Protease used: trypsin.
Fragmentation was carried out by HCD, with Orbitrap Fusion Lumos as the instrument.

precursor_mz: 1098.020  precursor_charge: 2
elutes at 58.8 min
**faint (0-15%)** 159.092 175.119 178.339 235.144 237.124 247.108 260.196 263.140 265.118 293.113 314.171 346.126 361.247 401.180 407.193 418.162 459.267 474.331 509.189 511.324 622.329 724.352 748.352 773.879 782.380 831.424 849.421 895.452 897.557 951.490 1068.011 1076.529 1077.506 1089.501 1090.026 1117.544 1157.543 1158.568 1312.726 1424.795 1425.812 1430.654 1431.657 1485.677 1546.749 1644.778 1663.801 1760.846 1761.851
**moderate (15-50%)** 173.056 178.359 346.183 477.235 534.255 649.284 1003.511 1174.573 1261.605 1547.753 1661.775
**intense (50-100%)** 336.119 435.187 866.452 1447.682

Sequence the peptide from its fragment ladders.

Neutral precursor mass: 2194.025 Da, from m/z 1098.020 at charge 2+.

y series, read from the C-terminus, beginning at water plus a proton (19.018):
y1 175.119: +156.101 = R
y3 346.183: +171.064 = maybe G + N; order not shown
y4 459.267: +113.084 = L/I
y5 622.329: +163.062 = Y
y7 866.452: +244.123 = maybe F + P, or L/I + M; order not shown
y8 1003.511: +137.059 = H
y9 1117.544: +114.033 = N
y10 1174.573: +57.029 = G
y11 1261.605: +87.032 = S
y12 1447.682: +186.077 = W
y13 1546.749: +99.067 = V
y14 1661.775: +115.026 = D
y15 1760.846: +99.071 = V
Step from the final y ion to the whole peptide (MH+): 434.19 = a stretch that the mass alone does not identify

b ions in order from the N-terminus, measured from a proton (1.007):
b? 173.056: +172.049 = maybe D + G; order not shown
b? 336.119: +163.063 = Y
b? 435.187: +99.068 = V
b? 534.255: +99.068 = V
b? 649.284: +115.029 = D
b? 748.352: +99.068 = V

Result: [172.049]YVVDVWSGNH[244.123]YL[171.064]R, incomplete where a mass is shown. L stands for leucine or isoleucine, which have the same mass.

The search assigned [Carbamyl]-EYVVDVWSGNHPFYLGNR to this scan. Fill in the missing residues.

[Carbamyl]-E weighs 172.048, for the gap of 172.049.
PF weighs 244.121, for the gap of 244.123.
GN weighs 171.064, for the gap of 171.064.
The whole peptide comes to 2194.023 Da, against 2194.025 measured.

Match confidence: fairly confident, 90%
Ions assigned:
159.092: Imm-W
173.056: b1
175.119: y1
235.144: internal YV-CO
263.140: internal YV
314.171: internal VVD
336.119: b2
346.183: y3
401.180: internal DVW
407.193: a3
435.187: b3
459.267: y4
477.235: internal YVVD
534.255: b4
622.329: y5
649.284: b5
724.352: y12(2+)
748.352: b6
773.879: y13(2+)
849.421: y7-NH3
866.452: y7
1003.511: y8
1089.501: parent-NH3(2+)
1117.544: y9
1157.543: y10-NH3
1174.573: y10
1261.605: y11
1430.654: y12-NH3
1431.657: y12-NH3 iso1
1447.682: y12
1546.749: y13
1547.753: y13 iso1
1661.775: y14
1760.846: y15
1761.851: y15 iso1